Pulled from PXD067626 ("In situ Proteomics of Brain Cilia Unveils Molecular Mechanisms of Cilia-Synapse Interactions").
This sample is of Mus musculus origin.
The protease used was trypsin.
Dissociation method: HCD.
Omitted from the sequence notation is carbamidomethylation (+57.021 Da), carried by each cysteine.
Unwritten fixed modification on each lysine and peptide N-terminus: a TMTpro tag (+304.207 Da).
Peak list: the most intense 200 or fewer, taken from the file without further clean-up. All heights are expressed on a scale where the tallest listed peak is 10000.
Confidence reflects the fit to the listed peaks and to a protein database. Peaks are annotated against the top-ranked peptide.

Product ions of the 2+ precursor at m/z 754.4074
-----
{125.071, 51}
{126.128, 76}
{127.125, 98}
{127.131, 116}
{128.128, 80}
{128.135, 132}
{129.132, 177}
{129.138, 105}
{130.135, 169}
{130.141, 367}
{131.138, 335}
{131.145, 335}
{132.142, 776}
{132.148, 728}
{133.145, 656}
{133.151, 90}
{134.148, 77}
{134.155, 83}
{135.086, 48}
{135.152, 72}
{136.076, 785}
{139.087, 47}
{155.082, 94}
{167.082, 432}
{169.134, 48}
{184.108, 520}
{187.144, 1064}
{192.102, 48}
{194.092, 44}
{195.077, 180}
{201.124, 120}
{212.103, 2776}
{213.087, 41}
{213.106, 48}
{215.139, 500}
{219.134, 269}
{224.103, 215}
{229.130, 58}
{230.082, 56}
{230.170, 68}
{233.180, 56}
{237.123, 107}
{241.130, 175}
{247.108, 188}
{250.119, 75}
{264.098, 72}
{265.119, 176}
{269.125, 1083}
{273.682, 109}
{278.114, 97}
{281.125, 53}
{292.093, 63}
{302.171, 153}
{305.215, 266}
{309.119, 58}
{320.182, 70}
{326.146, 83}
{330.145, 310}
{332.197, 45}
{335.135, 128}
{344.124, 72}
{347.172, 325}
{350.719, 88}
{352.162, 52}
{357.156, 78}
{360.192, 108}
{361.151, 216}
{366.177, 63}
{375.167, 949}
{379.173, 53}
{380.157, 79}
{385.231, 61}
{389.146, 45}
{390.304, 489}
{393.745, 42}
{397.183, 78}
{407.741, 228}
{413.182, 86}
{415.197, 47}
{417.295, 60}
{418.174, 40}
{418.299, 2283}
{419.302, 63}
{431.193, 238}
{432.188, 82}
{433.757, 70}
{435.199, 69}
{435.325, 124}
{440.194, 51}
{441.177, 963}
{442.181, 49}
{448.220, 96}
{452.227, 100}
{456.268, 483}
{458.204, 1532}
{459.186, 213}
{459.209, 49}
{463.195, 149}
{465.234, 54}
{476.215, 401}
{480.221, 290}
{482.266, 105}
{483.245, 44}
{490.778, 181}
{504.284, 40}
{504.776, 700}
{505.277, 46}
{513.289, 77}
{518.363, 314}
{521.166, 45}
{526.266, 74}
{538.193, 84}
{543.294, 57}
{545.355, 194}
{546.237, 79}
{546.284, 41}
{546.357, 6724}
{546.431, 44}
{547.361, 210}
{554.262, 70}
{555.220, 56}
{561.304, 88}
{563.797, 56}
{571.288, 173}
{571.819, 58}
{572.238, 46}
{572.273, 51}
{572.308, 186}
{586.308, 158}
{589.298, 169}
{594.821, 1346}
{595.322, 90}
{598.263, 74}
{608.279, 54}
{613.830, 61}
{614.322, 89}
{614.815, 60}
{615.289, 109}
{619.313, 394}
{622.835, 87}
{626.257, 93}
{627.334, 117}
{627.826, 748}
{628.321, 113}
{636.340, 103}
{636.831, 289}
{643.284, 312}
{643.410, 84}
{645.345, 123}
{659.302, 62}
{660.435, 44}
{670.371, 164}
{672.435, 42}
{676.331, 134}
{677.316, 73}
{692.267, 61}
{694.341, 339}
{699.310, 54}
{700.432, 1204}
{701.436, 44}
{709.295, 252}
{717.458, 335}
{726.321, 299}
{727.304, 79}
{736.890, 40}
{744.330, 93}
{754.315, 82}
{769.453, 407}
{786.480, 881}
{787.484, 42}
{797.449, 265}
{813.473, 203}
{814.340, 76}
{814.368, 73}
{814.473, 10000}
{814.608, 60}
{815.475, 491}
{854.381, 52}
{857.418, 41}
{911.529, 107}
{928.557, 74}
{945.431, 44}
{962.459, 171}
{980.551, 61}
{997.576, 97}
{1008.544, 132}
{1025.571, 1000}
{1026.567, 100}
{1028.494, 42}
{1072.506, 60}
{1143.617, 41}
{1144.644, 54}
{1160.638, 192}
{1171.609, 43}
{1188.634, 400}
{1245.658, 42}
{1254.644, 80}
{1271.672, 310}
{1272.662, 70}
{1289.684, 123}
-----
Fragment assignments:
y2 +LS: 219.134
y3 +T: 320.182
y4 +Y: 483.245
y6 +PN: 694.341
y9 +PGN: 962.459
b1 +I: 418.299
b2 +Q: 546.357
b3 +P: 643.410
b4 +G: 700.432
b5 +N: 814.473
b6 +P: 911.529
b7 +N: 1025.571
b8 +Y: 1188.634
b9 +T: 1289.684
y2-H2O: 201.124
y3-H2O: 302.171
y4-H2O: 465.234
y6-H2O: 676.331
y6-NH3: 677.316
y9-NH3: 945.431
y10-H2O: 1072.506
b5-NH3: 797.449
b7-NH3: 1008.544
b8-NH3: 1171.609
b9-H2O: 1271.672
a1: 390.304
a2: 518.363
a4: 672.435
a5: 786.480
a7: 997.576
a8: 1160.638
int. PG: 155.082
int. NP-CO: 184.108
int. TL-CO: 187.144
int. NP: 212.103
int. TL: 215.139
int. YT-CO: 237.123
int. YT-H2O: 247.108
int. NY-CO: 250.119
int. YT: 265.119
int. PGN: 269.125
int. NY: 278.114
int. NPN: 326.146
int. PGNP: 366.177
int. PNY: 375.167
int. QPGN: 397.183
int. PNYT: 476.215
int. PGNPN: 480.221
int. PNYTL: 589.298
int. PGNPNY: 643.284
imm Y: 136.076
whole tag: 305.215
tag reporter: 126.128
tag reporter: 127.125
tag reporter: 127.131
tag reporter: 128.128
tag reporter: 128.135
tag reporter: 129.132
tag reporter: 129.138
tag reporter: 130.135
tag reporter: 130.141
tag reporter: 131.138
tag reporter: 131.145
tag reporter: 132.142
tag reporter: 132.148
tag reporter: 133.145
tag reporter: 133.151
tag reporter: 134.148
tag reporter: 134.155
tag reporter: 135.152
int. NP M+1: 213.106
b1 M+1: 419.302
b2 M+1: 547.361
b4 M+1: 701.436
a5 M+1: 787.484
b5 M+1: 815.475
b7 M+1: 1026.567
Matches:
* IQPGNPNYTLS - very strong
PTMs: only the fixed ones
Molecular formula: C61[13C]7H107N15[15N]2O21
Calculated monoisotopic mass: 1506.8003 Da
Cleavages seen: 9 of 10
Species: Mus musculus
Measured neutral mass: 1506.800 Da
Peptide ends: one end was not made by the enzyme